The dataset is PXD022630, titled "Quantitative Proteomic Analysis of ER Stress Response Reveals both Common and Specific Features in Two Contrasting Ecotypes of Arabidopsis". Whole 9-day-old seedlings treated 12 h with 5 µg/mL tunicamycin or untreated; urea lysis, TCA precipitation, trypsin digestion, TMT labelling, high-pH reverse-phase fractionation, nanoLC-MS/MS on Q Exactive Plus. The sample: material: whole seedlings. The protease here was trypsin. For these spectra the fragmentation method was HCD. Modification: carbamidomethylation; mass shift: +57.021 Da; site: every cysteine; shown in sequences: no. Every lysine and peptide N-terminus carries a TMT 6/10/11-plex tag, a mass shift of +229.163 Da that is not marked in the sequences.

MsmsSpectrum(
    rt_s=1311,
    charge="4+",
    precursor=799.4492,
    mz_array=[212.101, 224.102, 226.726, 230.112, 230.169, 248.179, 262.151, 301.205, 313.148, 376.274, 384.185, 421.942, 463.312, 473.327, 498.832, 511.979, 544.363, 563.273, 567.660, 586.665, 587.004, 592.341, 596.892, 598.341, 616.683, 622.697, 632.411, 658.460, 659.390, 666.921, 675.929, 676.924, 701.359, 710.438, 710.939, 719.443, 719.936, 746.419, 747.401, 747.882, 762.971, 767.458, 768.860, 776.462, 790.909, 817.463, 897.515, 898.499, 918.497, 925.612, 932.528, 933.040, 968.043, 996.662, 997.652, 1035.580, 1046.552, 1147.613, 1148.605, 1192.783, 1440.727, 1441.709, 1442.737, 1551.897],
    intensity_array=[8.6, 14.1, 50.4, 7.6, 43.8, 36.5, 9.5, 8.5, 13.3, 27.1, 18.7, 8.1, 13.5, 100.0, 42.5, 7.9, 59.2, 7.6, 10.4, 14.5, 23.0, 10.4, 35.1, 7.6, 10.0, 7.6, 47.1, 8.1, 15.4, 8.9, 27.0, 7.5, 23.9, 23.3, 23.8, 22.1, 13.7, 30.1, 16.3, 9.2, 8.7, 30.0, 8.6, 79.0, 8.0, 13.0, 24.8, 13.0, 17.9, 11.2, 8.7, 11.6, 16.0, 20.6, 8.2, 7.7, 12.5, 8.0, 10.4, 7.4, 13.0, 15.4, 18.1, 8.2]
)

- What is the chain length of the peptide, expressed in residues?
  28 residues.

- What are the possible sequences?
  AKPVAAPVASSNPSGAAITGATASDAPK
Probability: 99%
Other contenders: nothing close

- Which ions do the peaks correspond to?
  y2 = 473.327, b12^2 = 776.462, y3 = 544.363, b9^2 = 632.411, cleaved tag = 230.169, b6^2 = 498.832, b8^2 = 596.892, y5 = 746.419, b12-18^2 = 767.458, y1 = 376.274, b10^2 = 675.929, b11-17^2 = 710.939, b11-18^2 = 710.438, b11^2 = 719.443, b6 = 996.662, int(PSGAA) = 384.185, y7 = 918.497, b17^2 = 968.043, y4 = 659.390, b11^2 13C = 719.936, b5^2 = 463.312, int(PSGA) = 313.148, y6 = 817.463, y9 = 1046.552, b16^2 13C = 933.040, b5 = 925.612, y10 13C = 1148.605, b10-18^2 = 666.921, b16^2 = 932.528, int(NP) = 212.101, b1 = 301.205, b6 13C = 997.652, b12 = 1551.897, b2 = 658.460, y10 = 1147.613, int(TGA) = 230.112, b8 = 1192.783

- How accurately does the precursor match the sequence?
  Referenced to the computed m/z of 799.4552, the error is -7.5 ppm.

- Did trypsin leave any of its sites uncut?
  There are none.